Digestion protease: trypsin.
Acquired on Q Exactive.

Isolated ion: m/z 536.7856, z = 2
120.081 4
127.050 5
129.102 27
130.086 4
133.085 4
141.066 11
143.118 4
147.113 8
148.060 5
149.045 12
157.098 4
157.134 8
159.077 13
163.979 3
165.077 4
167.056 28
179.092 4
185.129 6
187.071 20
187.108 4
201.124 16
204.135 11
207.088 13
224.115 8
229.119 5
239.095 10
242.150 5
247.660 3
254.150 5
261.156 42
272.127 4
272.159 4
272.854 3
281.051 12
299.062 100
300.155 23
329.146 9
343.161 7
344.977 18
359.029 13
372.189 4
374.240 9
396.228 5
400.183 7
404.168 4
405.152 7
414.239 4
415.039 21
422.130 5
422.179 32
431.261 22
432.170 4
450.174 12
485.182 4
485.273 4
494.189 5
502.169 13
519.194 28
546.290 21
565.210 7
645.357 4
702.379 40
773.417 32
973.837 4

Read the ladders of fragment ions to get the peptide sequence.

The precursor has m/z 536.7856 and charge 2+, which gives a neutral mass of 1071.557 Da.

Reading from the C-terminal end, the y series starts at water plus a proton (19.018):
y1 147.113: +128.095 = K
y2 204.135: +57.022 = G
y3 261.156: +57.021 = G
y4 374.240: +113.084 = L/I
y5 431.261: +57.021 = G
y6 546.290: +115.029 = D
y7 645.357: +99.067 = V
y8 702.379: +57.022 = G
y9 773.417: +71.038 = A
From the last y ion up to MH+: 299.15 = a gap (could be L/I + W, in either order)

For the b series, read from the N-terminus and start from a proton (1.007):
b 187.071: +186.064 = a gap (could be W, or A + D, or E + G, in either order)
b 300.155: +113.084 = L/I

These steps get as far as <gap 186.064>LAGVDGLGGK, leaving the gaps open. Any L could be I.

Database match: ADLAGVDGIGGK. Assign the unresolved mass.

AD weighs 186.064, for the gap of 186.064.
Peptide mass: 1071.556 Da (calculated).

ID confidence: very strong
Fragment assignments:
ion	m/z
y1	147.11
y2	204.14
y3	261.16
y4	374.24
y5	431.26
y6	546.29
y7	645.36
y8	702.38
y9	773.42
b2	187.07
b3	300.16
y1-18	129.10
y1-17	130.09
y2-17	187.11
y5-17	414.24
a2	159.08
a3	272.16
int LAG	242.15
int GVD	272.13
int GVDG	329.15
int AGVD	343.16